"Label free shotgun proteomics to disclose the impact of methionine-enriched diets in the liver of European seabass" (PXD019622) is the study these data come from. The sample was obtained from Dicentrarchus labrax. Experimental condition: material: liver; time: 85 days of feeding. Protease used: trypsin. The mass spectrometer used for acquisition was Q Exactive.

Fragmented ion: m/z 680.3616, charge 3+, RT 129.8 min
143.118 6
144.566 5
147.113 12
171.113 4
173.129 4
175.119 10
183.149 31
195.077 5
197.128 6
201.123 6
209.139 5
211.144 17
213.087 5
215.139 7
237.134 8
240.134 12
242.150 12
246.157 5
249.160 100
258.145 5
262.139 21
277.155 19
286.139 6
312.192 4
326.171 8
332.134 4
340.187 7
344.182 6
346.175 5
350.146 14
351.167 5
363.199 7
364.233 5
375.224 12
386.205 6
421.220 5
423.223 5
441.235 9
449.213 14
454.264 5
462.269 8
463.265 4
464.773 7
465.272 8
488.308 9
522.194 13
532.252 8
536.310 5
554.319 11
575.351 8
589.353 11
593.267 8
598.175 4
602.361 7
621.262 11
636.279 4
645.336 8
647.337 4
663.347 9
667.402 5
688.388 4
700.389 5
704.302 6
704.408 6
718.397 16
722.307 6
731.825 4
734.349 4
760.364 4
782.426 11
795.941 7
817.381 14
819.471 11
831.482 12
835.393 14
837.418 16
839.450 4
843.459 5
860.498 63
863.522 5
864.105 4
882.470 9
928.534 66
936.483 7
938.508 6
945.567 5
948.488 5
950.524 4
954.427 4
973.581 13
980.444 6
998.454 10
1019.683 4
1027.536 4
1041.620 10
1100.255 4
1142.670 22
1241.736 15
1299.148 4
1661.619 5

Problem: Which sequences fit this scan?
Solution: YLGDPDHVTIPLETLLDK
Posterior probability: 0.99

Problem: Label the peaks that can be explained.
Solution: 249.160 (a2), 928.534 (y8), 1142.670 (y10), 262.139 (y2), 277.155 (b2), 718.397 (y6), 1241.736 (y11), 350.146 (PDH internal), 449.213 (b8 2+), 147.113 (y1), 375.224 (y3), 831.482 (y7), 589.353 (y5), 554.319 (PLETL internal), 998.454 (b9), 1041.620 (y9), 488.308 (y4), 663.347 (PDHVTI internal), 441.235 (PLET internal), 465.272 (y8 2+ isotope), 326.171 (LET-H2O internal), 340.187 (PLE internal), 464.773 (y8 2+), 795.941 (y14 2+), 286.139 (LGD internal), 938.508 (y17 2+), 980.444 (b9-H2O), 344.182 (LET internal), 667.402 (PLETLL internal), 700.389 (y6-H2O), 312.192 (TIP internal)
Another precursor seems to contribute: GSLQLPLQFLSR [z=2] - 175.119 (y1), 258.145 (b3), 386.205 (b4), 860.498 (y7), 973.581 (y8)